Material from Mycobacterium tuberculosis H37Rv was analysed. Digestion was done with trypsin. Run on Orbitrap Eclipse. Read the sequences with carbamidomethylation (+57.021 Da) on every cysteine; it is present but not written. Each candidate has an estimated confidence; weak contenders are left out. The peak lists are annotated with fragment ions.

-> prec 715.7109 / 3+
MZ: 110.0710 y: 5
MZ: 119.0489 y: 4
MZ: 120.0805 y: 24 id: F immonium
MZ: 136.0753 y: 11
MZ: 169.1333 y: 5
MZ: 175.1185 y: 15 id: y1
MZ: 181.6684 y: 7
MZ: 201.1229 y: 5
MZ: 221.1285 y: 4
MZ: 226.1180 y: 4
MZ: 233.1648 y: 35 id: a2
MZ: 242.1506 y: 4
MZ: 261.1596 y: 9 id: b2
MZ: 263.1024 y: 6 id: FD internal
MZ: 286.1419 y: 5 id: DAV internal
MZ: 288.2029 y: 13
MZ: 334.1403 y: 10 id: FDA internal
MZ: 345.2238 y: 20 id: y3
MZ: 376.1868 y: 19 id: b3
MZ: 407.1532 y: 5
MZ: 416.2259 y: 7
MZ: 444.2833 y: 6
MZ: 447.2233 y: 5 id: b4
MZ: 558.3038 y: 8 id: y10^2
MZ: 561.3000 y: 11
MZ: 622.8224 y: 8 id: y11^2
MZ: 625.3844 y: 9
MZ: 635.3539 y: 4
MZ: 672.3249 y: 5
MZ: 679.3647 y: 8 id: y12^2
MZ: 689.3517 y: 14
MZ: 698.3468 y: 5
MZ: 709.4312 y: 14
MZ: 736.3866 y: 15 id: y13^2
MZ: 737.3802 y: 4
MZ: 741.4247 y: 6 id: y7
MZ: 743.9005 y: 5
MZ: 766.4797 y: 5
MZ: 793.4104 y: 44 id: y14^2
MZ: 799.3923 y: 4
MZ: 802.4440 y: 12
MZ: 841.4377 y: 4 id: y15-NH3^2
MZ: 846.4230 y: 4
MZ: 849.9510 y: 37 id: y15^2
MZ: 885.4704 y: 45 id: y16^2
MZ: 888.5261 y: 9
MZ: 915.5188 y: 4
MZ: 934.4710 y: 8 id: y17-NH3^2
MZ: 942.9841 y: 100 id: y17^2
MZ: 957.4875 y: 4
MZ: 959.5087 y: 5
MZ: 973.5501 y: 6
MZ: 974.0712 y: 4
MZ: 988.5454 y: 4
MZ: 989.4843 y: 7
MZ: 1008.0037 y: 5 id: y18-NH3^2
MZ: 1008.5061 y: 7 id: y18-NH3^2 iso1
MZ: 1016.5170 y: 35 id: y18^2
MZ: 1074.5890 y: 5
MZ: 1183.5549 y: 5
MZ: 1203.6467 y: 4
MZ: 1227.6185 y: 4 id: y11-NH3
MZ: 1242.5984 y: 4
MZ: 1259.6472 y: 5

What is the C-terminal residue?
Arginine, R.

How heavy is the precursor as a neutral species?
The expression (m/z − 1.00728) × 3 evaluates to 2144.111 Da.

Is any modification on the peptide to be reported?
No.

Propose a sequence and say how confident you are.
IFDALNNIESMRPAIDAVR
Probability correct: 0.99